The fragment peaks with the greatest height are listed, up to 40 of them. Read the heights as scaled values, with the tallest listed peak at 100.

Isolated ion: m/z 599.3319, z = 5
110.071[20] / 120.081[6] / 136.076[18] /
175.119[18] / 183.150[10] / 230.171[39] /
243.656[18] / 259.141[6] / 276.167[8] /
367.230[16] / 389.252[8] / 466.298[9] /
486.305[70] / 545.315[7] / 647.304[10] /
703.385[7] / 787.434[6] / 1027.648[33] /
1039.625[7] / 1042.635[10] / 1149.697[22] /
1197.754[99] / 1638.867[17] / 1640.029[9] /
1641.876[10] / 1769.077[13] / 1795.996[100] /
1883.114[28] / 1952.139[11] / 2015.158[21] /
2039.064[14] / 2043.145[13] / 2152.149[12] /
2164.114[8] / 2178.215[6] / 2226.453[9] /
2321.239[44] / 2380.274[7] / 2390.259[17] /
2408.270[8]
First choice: [+229.1629]-HVFGK[+229.1629]PASK[+229.1629]ENC[+57.0215]YDSVPITR (prob. 0.99)
Modifications: a TMT 6/10/11-plex tag on the N-terminus, a TMT 6/10/11-plex tag on K5, a TMT 6/10/11-plex tag on K9 and carbamidomethylation on C12 | Formula: C125[13C]12H217N32[15N]3O37S | Cleavages seen: 15 of 19 | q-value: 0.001
Labelled peaks: Imm-H (110.071) | Imm-F (120.081) | Imm-Y (136.076) | y1 (175.119) | whole tag (230.171) | y4(2+) (243.656) | y2-17 (259.141) | y2 (276.167) | b1 (367.230) | y3 (389.252) | b2 (466.298) | y4 (486.305) | y7 (787.434) | b5 (1027.648) | b9 (1640.029) | b10 (1769.077) | b11 (1883.114) | a12 (2015.158) | b12 (2043.145) | b14 (2321.239) | y17 (2380.274) | b15-18 (2390.259) | b15 (2408.270)

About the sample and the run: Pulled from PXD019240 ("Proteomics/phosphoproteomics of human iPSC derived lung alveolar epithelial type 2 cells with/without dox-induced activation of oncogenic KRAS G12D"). Origin (species): Homo sapiens. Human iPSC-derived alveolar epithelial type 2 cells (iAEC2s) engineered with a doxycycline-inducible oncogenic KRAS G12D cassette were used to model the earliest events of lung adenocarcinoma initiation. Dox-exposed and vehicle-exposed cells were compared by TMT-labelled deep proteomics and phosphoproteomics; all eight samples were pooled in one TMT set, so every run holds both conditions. Conditions of this sample: strain: iPSC line with NKX2-1 GFP and SFTPC tdTomato reporters; material: iPSC-derived alveolar epithelial type 2 cells; genotype: doxycycline-inducible KRAS G12D in AAVS1; extract: whole proteome; tmt mix: doxycycline vs vehicle. Proteolysis was carried out with trypsin. For these measurements the instrument was Q Exactive HF-X. Processing: isotope clusters collapsed and converted to charge 1; other peaks left as measured.